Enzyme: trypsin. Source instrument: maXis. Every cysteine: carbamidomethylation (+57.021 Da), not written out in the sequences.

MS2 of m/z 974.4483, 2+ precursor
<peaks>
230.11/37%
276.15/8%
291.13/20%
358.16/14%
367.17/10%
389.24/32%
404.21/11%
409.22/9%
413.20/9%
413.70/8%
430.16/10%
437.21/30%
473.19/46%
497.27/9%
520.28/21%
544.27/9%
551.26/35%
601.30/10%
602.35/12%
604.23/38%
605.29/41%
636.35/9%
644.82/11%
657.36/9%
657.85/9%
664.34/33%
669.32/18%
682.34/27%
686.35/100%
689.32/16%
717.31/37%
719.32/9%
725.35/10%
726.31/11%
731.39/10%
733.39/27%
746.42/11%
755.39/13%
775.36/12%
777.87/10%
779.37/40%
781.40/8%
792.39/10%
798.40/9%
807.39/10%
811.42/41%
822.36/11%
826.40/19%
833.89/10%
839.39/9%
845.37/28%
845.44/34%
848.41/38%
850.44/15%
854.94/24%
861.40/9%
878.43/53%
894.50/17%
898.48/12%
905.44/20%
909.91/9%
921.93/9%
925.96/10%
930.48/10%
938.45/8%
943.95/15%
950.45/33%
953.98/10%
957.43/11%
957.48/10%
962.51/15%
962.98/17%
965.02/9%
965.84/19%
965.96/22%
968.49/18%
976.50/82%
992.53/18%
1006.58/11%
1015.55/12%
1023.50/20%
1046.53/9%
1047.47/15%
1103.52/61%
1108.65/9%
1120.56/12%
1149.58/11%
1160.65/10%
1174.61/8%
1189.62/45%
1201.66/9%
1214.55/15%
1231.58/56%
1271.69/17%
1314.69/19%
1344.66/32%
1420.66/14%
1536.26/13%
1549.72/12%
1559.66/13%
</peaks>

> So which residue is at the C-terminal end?
K (lysine).

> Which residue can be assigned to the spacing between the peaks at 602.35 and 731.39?
They sit 129.04 apart, and that matches glutamate (E) (residue mass 129.04).

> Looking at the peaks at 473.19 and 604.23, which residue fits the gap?
Measured gap 131.04 versus residue mass 131.04: a match to methionine (M).

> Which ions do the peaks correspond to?
* 276.15 = y2 +EK
* 389.24 = y3 +L
* 602.35 = y5 +NV
* 731.39 = y6 +E
* 845.44 = y7 +N
* 1103.52 = y9 +EE
* 1231.58 = y10 +Q
* 1344.66 = y11 +L
* 358.16 = b3 +DEL
* 473.19 = b4 +D
* 604.23 = b5 +M
* 717.31 = b6 +L
* 845.37 = b7 +Q
* 1559.66 = b13
* 1214.55 = y10-NH3
* 689.32 = a6

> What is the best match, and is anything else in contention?
DELDMLQEENENVLEK (99%)